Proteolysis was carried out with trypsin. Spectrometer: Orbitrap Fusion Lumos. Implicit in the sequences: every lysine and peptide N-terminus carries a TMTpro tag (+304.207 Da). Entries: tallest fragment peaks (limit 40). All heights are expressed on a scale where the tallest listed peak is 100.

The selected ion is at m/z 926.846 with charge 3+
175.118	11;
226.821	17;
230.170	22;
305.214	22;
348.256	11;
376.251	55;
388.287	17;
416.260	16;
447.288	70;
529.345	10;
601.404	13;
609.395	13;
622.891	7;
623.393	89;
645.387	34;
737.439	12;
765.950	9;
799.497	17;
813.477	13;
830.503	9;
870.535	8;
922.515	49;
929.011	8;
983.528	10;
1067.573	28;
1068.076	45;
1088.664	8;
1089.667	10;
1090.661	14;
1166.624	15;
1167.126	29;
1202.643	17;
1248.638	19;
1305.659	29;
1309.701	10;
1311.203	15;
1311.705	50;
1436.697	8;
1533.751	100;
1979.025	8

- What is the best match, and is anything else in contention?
  AAPTPAKPMGPNDYMVIGLAR, very strong

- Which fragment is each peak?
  {"175.118": "y1", "416.260": "y4", "529.345": "y5", "922.515": "y8", "1248.638": "y11", "1305.659": "y12", "1436.697": "y13", "1533.751": "y14", "983.528": "y15(2+)", "1067.573": "y17(2+)", "1166.624": "y19(2+)", "376.251": "b1", "447.288": "b2", "645.387": "b4", "813.477": "b6", "623.393": "b7(2+)", "737.439": "b9(2+)", "765.950": "b10(2+)", "929.011": "b13(2+)", "348.256": "a1", "799.497": "int. PTPAK", "305.214": "whole tag", "1068.076": "y17(2+) iso1", "1167.126": "y19(2+) iso1"}

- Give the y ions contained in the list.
  y1, y4, y5, y8, y11, y12, y13, y14, y15, y17 and y19.

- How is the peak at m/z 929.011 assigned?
  The signal at m/z 929.011 is annotated b13(2+): the first 13 residues (AAPTPAKPMGPND), charge 2+.

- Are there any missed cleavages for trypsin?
  It has none.

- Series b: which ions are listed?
  b1, b2, b4, b6, b7, b9, b10 and b13.